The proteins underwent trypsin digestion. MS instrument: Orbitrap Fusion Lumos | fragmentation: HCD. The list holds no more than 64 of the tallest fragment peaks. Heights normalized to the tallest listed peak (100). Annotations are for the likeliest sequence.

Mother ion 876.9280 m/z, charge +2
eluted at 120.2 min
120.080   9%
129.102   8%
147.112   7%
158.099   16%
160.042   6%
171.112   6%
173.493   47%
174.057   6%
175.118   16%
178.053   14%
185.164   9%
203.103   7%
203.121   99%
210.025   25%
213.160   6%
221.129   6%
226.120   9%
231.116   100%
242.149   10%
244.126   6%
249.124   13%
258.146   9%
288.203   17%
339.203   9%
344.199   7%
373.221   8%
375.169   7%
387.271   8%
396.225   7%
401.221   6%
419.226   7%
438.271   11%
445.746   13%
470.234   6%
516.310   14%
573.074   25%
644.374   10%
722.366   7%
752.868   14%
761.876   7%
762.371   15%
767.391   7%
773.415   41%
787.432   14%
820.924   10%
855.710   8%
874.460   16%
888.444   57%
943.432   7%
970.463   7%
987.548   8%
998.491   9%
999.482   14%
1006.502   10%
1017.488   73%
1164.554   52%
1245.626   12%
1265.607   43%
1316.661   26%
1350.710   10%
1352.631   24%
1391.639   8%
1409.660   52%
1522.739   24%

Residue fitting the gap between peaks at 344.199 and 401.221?
The two peaks differ by 57.022; this matches glycine (G), residue mass 57.021.

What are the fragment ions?
y1 175.118, y2 288.203, y3 387.271, y4 516.310, y5 644.374, y6 773.415, y7 888.444, y8 1017.488, y9 1164.554, y10 1265.607, y11 1352.631, y12 1409.660, y13 1522.739, y13^2+ 761.876, b2 231.116, b3 344.199, b4 401.221, y8-H2O 999.482, y12-H2O 1391.639, y13-H2O^2+ 752.868, a2 203.121, internal LG 171.112, internal VL-CO 185.164, internal VL 213.160, internal TF-CO 221.129, internal TF 249.124, internal LGS 258.146, imm. F 120.080

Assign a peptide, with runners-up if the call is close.
MVLGSTFEDEQEVIR (very high, 99%)

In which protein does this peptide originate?
Cytochrome P450 20A1 (Cyp20a1, Q8BKE6), residues 179 to 193.